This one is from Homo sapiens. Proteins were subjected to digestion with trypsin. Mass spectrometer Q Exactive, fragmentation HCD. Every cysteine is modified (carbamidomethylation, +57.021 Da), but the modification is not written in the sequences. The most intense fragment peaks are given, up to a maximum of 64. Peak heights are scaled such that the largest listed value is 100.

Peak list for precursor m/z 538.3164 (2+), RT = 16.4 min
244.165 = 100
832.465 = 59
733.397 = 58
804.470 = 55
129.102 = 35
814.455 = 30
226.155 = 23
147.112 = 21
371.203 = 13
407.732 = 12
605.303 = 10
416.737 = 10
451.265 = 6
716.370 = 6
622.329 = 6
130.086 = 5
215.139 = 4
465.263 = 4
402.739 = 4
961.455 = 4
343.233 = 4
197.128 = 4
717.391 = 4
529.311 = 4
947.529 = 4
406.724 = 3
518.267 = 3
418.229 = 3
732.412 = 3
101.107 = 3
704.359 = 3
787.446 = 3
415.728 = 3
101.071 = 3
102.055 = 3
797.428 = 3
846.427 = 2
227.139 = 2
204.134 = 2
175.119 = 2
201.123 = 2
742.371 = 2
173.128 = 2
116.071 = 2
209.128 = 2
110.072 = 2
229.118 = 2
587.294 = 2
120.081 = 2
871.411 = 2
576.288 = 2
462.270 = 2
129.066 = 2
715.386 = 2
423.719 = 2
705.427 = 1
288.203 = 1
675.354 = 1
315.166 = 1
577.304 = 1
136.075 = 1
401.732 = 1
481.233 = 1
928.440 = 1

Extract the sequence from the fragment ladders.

The precursor, m/z 538.3164 with charge state 2+, has neutral mass 1074.618 Da.

y ions read from the C-terminal end; the starting point is water plus a proton (19.018):
y1 147.112: +128.094 = K
y2 244.165: +97.053 = P
y3 343.233: +99.068 = V
y? 705.427: +362.194 = an unresolved gap
Remaining mass between the last y ion and MH+: 370.20 = an unresolved gap

We read the b series from the N-terminus, starting from a proton (1.007):
b? 371.203: +370.196 = an unresolved gap
b? 518.267: +147.064 = F
b? 605.303: +87.036 = S
b? 733.397: +128.094 = K
b? 832.465: +99.068 = V
Subtract the last b ion from the whole peptide (MH+, less water): 225.15 = a gap (could be K + P, in either order)

The steps fix [370.196 Da]FSKVPK, where a mass stands for residues that they leave open.

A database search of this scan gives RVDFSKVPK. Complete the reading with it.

- RVD: calculated 370.196, observed 370.196
Peptide mass: 1074.619 Da (calculated).

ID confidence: almost certain
Explained peaks: {"101.107": "immonium K", "120.081": "immonium F", "129.102": "y1-H2O", "130.086": "y1-NH3", "147.112": "y1", "197.128": "int. VP", "226.155": "y2-H2O", "227.139": "y2-NH3", "244.165": "y2", "343.233": "y3", "371.203": "b3", "407.732": "b7-H2O(2+)", "416.737": "b7(2+)", "462.270": "int. FSKV", "465.263": "b8(2+)", "518.267": "b4", "529.311": "p-H2O(2+)", "577.304": "a5", "587.294": "b5-H2O", "605.303": "b5", "705.427": "y6", "715.386": "b6-H2O", "716.370": "b6-NH3", "733.397": "b6", "804.470": "a7", "814.455": "b7-H2O", "832.465": "b7"}